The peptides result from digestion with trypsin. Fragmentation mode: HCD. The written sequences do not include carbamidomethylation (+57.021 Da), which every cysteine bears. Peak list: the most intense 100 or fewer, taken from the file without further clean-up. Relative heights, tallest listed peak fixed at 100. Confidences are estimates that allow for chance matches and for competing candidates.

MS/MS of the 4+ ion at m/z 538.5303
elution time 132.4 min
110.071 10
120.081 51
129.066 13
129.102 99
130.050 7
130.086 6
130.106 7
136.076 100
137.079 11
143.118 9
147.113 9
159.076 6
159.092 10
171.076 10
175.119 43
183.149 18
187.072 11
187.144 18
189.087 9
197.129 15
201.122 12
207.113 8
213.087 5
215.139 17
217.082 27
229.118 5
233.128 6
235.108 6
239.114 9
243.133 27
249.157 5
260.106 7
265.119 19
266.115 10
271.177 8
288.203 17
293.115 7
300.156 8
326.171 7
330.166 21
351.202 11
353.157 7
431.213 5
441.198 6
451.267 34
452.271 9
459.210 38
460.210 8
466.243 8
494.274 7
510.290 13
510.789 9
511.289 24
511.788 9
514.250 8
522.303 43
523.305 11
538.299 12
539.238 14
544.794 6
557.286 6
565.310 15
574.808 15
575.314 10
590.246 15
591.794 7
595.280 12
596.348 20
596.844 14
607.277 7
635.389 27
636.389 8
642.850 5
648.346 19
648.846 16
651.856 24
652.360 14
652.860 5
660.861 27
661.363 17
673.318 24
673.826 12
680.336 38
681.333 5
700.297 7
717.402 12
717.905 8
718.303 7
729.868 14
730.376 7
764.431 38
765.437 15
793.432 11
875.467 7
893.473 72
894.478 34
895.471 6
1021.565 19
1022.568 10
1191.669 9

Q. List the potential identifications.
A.
- TDLEMQIEGLKEELAYLR, firm, 99%

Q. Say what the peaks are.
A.
136.076,Y immonium
137.079,Y immonium 13C
159.076,internal EG-CO
175.119,y1
187.072,internal EG
189.087,a2
201.122,internal DL-CO
207.113,internal AY-CO
215.139,internal LE-CO
217.082,b2
229.118,internal DL
235.108,internal AY
243.133,internal LE
260.106,internal MQ
271.177,y2-NH3
288.203,y2
300.156,internal IEG
330.166,b3
431.213,a4
441.198,b4-H2O
451.267,y3
452.271,y3 13C
459.210,b4
460.210,b4 13C
511.289,y8(2+)
511.788,y8(2+) 13C
522.303,y4
523.305,y4 13C
590.246,b5
635.389,y5
636.389,y5 13C
651.856,y11-H2O(2+)
652.360,y11-H2O(2+) 13C
652.860,y11-H2O(2+) 13C2
660.861,y11(2+)
661.363,y11(2+) 13C
700.297,b6-H2O
717.402,y12(2+)
717.905,y12(2+) 13C
718.303,b6
764.431,y6
765.437,y6 13C
875.467,y7-H2O
893.473,y7
894.478,y7 13C
1021.565,y8
1022.568,y8 13C
1191.669,y10

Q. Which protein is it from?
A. Keratin, type I cytoskeletal 16 (KRT16, P08779), residues 235 to 252.